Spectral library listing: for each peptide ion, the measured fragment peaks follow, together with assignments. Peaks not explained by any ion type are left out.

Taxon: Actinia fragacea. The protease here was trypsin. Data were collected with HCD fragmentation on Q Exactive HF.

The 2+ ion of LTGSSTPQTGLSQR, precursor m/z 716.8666
101.0709 3 Q immonium
159.0757 3 int(TG)
175.1181 7 y1
187.1433 12 a2
197.1273 4 b2-H2O
215.1382 11 b2
226.1175 8 int(PQ)
246.1072 3 int(TGS)
254.1487 8 b3-H2O
303.1769 5 y2
341.1807 3 b4-H2O
359.1908 5 b4
390.2074 8 y3
414.1959 3 int(STPQ)
428.2103 4 b5-H2O
435.2265 3 y8-NH3^2
443.7383 16 y8^2
494.2618 3 y9^2
529.2582 4 b6-H2O
560.3120 10 y5
661.3590 12 y6
789.4189 4 y7
869.4440 3 y8-NH3
886.4695 100 y8
987.5189 13 y9
1074.5483 16 y10
1161.5773 6 y11
1218.6018 23 y12
1319.6433 3 y13
Probability correct: 90%